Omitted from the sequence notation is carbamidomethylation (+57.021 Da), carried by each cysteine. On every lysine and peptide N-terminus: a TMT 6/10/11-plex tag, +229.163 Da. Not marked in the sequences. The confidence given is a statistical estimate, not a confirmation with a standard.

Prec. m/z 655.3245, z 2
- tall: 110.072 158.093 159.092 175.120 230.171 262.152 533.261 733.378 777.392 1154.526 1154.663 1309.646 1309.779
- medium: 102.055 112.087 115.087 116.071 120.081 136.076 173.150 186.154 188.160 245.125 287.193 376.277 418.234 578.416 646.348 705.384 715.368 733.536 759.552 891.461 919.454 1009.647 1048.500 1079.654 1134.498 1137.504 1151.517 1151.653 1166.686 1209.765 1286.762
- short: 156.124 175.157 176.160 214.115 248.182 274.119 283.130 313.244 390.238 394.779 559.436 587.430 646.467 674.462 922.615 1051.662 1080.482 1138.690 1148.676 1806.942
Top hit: GMDLSWESR
Certainty: 0.99
Modified residues: only the fixed ones
Error: +0.7 ppm
Explained intensity: 59%
Bonds covered: 8 of 8
Organism: Homo sapiens
Precursor neutral mass: 1308.634 Da
Residues the ladder does not order: none
Annotation: 175.120 y1, 262.152 y2, 777.392 y6, 287.193 b1, 418.234 b2, 533.261 b3, 646.348 b4, 733.378 b5, 919.454 b6, 1048.500 b7, 158.093 y1-NH3, 245.125 y2-NH3, 715.368 b5-H2O, 390.238 a2, 705.384 a5, 891.461 a6, 1309.646 precursor, 102.055 imm(E), 112.087 imm(R-NH3), 159.092 imm(W), 230.171 tag ion

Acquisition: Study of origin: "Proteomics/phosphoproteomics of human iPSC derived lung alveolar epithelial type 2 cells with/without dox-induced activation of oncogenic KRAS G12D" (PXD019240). The sample comes from Homo sapiens. Conditions of this sample: strain: iPSC line with NKX2-1 GFP and SFTPC tdTomato reporters; material: iPSC-derived alveolar epithelial type 2 cells; genotype: doxycycline-inducible KRAS G12D in AAVS1; extract: whole proteome; tmt mix: doxycycline vs vehicle. The digest was prepared with trypsin. Data acquired on Q Exactive HF-X. These are deconvoluted peaks, so an ion of higher charge, the precursor included, can appear at its 1+ m/z.